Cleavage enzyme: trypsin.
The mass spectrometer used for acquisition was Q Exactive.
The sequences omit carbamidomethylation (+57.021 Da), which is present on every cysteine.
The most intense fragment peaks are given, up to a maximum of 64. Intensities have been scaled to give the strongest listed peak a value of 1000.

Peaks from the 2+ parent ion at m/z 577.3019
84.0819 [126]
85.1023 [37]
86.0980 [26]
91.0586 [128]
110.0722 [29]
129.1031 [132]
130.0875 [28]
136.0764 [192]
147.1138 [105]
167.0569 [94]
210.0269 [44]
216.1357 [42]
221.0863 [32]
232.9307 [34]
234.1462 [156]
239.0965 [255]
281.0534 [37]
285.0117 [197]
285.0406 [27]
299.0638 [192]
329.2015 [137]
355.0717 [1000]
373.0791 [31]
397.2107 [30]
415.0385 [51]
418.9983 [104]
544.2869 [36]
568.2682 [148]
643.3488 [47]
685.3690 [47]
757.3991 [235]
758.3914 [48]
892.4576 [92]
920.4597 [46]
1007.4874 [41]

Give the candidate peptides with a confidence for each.
1) RATNTVNYSK: 0.99

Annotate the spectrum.
84.0819 immonium K-NH3, 129.1031 y1-H2O, 130.0875 y1-NH3, 136.0764 immonium Y, 147.1138 y1, 216.1357 y2-H2O, 234.1462 y2, 397.2107 y3, 544.2869 b5, 757.3991 b7, 920.4597 b8, 1007.4874 b9